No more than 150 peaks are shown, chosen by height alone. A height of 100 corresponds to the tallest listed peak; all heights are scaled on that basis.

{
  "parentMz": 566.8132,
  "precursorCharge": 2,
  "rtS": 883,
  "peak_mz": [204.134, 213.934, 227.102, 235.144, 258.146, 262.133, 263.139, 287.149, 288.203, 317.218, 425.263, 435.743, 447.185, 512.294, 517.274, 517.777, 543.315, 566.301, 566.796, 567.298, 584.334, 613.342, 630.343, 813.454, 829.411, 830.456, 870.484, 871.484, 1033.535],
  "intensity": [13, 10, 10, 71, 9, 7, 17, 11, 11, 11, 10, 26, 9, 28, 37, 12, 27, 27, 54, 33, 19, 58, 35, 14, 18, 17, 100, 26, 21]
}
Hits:
  VYGK(lac)TSHLR | 0.75
Neutral mass: 1131.612 Da
Annotation:
288.203  y2
425.263  y3
512.294  y4
613.342  y5
813.454  y6
870.484  y7
435.743  y7(2+)
1033.535  y8
517.274  y8(2+)
263.139  b2
235.144  a2
258.146  int. GK(lac)
517.777  y8(2+) isotope
871.484  y7 isotope

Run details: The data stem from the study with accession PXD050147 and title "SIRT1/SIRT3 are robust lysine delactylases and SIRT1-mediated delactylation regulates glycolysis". The sample was obtained from Homo sapiens. Sample conditions: strain: HepG2; material: cells; health: hepatoblastoma; genotype: SIRT1 knockout; extract: lysine lactylation peptide enrichment (pan anti-Kla). The proteins were cleaved with trypsin. Instrument and fragmentation method: Q Exactive HF, HCD.